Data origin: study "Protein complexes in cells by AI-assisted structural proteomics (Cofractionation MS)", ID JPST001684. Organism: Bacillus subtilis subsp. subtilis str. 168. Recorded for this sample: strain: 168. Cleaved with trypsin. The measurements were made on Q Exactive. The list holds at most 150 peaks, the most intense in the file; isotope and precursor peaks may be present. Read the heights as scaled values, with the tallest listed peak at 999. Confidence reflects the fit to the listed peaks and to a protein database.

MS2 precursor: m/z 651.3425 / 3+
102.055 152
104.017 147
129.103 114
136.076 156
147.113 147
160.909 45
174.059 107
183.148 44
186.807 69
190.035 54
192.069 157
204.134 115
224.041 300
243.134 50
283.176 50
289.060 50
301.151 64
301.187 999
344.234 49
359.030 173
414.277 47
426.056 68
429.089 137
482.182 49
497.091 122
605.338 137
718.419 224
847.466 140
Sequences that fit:
- RYLTALEEGNYDIIPGK (confidence 90%)
PTMs: none; Explained intensity: 58%; Cleavages seen: 6 of 16; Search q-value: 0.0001; Neutral mass: 1951.006 Da; Residues the ladder does not order: R1-A5, E8-I14
Marked peaks: 102.06 = E immonium, 129.10 = y1-H2O, 136.08 = Y immonium, 147.11 = y1, 204.13 = y2, 243.13 = internal LE, 283.18 = y3-H2O, 301.19 = y3, 605.34 = b5, 718.42 = b6, 847.47 = b7